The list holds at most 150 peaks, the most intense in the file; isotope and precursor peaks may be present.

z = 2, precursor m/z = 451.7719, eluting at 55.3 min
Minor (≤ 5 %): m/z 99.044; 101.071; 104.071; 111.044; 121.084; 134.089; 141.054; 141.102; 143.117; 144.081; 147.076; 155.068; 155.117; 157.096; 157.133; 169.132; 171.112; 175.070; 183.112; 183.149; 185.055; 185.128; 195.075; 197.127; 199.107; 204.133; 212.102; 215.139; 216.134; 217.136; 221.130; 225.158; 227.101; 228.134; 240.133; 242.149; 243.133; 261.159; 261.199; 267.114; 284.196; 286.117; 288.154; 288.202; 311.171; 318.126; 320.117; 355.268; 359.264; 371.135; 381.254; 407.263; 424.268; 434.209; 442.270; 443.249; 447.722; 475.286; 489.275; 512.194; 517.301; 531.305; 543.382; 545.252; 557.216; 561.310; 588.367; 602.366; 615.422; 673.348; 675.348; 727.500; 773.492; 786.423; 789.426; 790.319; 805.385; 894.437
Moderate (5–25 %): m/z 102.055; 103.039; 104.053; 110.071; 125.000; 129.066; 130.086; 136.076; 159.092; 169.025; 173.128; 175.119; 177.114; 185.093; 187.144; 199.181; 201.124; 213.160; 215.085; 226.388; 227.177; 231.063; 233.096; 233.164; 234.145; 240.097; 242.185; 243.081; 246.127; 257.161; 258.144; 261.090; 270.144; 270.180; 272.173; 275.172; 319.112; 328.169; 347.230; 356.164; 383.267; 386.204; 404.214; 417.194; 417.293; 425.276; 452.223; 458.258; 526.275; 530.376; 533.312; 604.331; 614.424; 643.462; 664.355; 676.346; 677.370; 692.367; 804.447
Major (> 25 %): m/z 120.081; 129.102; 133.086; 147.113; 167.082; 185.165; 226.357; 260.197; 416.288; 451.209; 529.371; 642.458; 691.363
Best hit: EMILGVLK
P(correct): 0.99
Other contenders: none in contention
Stretches of unproven order: none
Identified fragments: y5 = 529.371 | y4 = 416.288 | y1 = 147.113 | y1-H2O = 129.102 | y6 = 642.458 | y2 = 260.197 | a2 = 233.096 | Imm-M = 104.053 | a1 = 102.055 | y1-NH3 = 130.086 | LGV internal = 270.180 | y5 isotope = 530.376 | y6 isotope = 643.462 | b3-H2O = 356.164 | b2 = 261.090 | ILGV internal = 383.267 | y4 isotope = 417.293 | y2-H2O = 242.185 | b2-H2O = 243.081 | b5-H2O = 526.275 | ILG internal = 284.196 | y3 = 359.264 | y2 isotope = 261.199 | y7 = 773.492

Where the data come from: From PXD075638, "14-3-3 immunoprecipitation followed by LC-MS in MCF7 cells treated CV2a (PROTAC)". Sample organism: Homo sapiens. The sample: strain: MCF7; material: cells; extract: pan-14-3-3 immunoprecipitation. Proteolytic enzyme: trypsin. Spectra were recorded on Orbitrap Exploris 480 using HCD fragmentation.